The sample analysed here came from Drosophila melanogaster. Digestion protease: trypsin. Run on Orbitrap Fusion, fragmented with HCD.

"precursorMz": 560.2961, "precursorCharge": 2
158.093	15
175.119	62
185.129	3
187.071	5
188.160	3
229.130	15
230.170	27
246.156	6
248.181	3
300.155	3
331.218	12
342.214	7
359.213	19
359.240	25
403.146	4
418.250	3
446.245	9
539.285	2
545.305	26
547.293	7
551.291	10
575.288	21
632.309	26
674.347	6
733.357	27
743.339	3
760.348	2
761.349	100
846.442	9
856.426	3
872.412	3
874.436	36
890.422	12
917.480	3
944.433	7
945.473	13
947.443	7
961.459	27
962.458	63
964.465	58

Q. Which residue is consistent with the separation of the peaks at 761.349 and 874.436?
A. Observed difference: 113.087. Matching residue: leucine or isoleucine (L/I). Residue mass: 113.084.

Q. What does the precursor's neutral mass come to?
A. Neutral mass = 2 × (m/z − 1.00728) = 1118.578 Da.

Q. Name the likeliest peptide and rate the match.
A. (tmt)-ESEGELAR
Est. probability: 99%
Other contenders: none in contention

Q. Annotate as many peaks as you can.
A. y1-NH3+ at 158.09; y1+ at 175.12; LA internal at 185.13; EG internal at 187.07; y2-NH3+ at 229.13; cleaved tag at 230.17; y2+ at 246.16; GEL internal at 300.16; a1+ at 331.22; y3-NH3+ at 342.21; b1+ at 359.21; y3+ at 359.24; SEGE internal at 403.15; a2+ at 418.25; b2+ at 446.25; y5+ at 545.31; a3+ at 547.29; parent-H2O++ at 551.29; b3+ at 575.29; b4+ at 632.31; y6+ at 674.35; a5+ at 733.36; b5-H2O+ at 743.34; b5+ at 761.35; a6+ at 846.44; b6-H2O+ at 856.43; b6+ at 874.44; a7+ at 917.48; b7+ at 945.47

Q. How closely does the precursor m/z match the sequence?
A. m/z calculated: 560.2958. Resulting error: +0.5 ppm.

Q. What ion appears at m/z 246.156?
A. m/z 246.156 is due to y2+, that is, the last 2 residues (AR), charge 1+.